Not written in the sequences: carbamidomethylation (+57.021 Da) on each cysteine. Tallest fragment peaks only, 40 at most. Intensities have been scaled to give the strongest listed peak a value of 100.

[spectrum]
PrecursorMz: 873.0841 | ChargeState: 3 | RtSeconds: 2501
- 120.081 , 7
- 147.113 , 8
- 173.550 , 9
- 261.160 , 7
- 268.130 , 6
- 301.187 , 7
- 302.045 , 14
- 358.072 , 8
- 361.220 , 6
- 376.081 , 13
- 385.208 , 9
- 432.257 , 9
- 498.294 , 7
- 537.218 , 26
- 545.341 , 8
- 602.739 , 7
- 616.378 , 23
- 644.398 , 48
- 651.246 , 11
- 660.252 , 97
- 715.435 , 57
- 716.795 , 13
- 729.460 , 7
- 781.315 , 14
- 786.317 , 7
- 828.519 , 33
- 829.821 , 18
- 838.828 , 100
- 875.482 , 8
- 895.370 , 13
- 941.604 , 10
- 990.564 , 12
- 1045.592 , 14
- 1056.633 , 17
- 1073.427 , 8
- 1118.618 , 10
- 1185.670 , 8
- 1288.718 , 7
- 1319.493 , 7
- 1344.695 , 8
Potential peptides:
1. [-17.0265]-QPDHSTHTGEMDLEDLIAPSTVIK: 0.90
Precursor mass error: -2.8 ppm; Matched intensity: 74%; Measured neutral mass: 2616.230 Da; Order not fixed by the main ion series: Q1-H7, T8-E10, P19-I23
Ion assignments:
147.113	y1
385.208	internal PSTV
498.294	internal PSTVI
537.218	b10++
602.739	b11++
644.398	y6
651.246	b12-H2O++
660.252	b12++
715.435	y7
716.795	b13++
781.315	b14++
786.317	b7
828.519	y8
829.821	b15-H2O++
838.828	b15++
895.370	b16++
941.604	y9
1056.633	y10
1073.427	b10
1185.670	y11
1319.493	b12

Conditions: Protein cleavage by trypsin. Mass spectrometer used: Orbitrap Fusion.